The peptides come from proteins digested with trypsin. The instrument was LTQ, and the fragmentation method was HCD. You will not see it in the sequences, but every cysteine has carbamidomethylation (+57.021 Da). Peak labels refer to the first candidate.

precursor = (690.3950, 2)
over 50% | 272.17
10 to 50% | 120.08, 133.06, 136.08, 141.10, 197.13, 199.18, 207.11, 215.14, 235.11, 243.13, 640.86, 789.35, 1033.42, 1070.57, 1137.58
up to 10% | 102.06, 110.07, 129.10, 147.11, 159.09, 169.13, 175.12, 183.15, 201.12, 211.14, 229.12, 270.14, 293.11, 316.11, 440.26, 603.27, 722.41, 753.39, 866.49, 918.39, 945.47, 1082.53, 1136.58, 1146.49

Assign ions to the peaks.
y(1) +R 175.12, y(2) +P 272.17, y(4) +PA 440.26, y(7) +NQA 753.39, y(8) +L 866.49, y(10) +GF 1070.57, y(12)(2+) +PL 640.86, b(2) +VP 197.13, a(2) 169.13, imm. F 120.08

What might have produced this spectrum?
VPLGFLNQAPAPR [0.99]

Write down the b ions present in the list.
b2.

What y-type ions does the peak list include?
y1, y2, y4, y7, y8, y10 and y12.

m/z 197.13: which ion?
m/z 197.13 = b(2); the first 2 residues (VP), charge 1+.

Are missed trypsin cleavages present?
None were missed.